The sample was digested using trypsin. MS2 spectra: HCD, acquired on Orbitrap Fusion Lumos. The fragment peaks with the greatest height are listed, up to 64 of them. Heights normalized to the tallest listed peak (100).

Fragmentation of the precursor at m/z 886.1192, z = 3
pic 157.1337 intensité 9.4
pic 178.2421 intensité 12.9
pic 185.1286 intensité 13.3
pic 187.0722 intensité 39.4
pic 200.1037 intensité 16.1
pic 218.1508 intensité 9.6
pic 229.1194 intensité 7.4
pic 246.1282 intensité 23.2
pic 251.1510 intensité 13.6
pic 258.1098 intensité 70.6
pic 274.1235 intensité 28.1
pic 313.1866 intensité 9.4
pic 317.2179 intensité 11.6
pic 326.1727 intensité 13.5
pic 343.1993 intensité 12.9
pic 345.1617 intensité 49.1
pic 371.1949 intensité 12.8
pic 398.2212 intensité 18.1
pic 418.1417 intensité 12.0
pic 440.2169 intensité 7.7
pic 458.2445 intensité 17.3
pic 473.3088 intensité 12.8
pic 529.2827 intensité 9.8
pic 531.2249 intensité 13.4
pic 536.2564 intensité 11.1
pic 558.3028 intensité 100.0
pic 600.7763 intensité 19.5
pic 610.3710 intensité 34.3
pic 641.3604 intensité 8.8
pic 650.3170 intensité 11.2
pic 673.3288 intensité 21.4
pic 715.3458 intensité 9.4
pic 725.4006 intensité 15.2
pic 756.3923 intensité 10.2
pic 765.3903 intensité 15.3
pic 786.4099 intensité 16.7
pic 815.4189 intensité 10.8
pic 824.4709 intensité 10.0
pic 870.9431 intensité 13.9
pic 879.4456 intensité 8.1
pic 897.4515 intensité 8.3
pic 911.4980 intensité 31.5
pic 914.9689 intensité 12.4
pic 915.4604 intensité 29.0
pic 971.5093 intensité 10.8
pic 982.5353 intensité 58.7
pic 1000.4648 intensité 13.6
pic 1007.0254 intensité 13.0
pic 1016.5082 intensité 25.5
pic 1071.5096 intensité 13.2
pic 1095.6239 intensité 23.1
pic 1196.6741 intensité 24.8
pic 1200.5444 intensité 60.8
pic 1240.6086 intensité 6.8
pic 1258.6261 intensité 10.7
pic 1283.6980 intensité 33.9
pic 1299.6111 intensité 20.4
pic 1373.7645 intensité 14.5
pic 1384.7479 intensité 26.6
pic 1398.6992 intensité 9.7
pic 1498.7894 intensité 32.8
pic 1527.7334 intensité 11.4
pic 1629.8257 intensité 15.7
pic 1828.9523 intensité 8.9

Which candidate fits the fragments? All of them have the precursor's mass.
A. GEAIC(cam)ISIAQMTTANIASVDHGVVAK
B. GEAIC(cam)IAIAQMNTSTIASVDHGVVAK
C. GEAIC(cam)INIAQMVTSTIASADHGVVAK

Pick B, GEAIC(cam)IAIAQMNTSTIASVDHGVVAK. b and y ions matched to peaks: 15 for A, 24 for B and 10 for C.

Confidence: 0.99
Fragment ions: 258.1098 (b3); 982.5353 (y10); 345.1617 (int(AIC(cam))); 187.0722 (b2); 610.3710 (y6); 1283.6980 (y13); 1498.7894 (y15); 911.4980 (y9); 274.1235 (int(IC(cam))); 1384.7479 (y14); 1196.6741 (y12); 246.1282 (int(IC(cam)-CO)); 1095.6239 (y11); 458.2445 (int(AIC(cam)I)); 200.1037 (int(AQ)); 1629.8257 (y16); 725.4006 (y7); 870.9431 (y17-NH3++); 531.2249 (b5); 185.1286 (int(AI)); 1007.0254 (y20++); 343.1993 (a4); 473.3088 (y5); 371.1949 (b4); 914.9689 (y18++); 317.2179 (y3); 971.5093 (y19++); 815.4189 (y16++); 824.4709 (y8); 218.1508 (y2); 313.1866 (int(IAQ)); 157.1337 (int(AI-CO)); 715.3458 (b7); 879.4456 (y17++)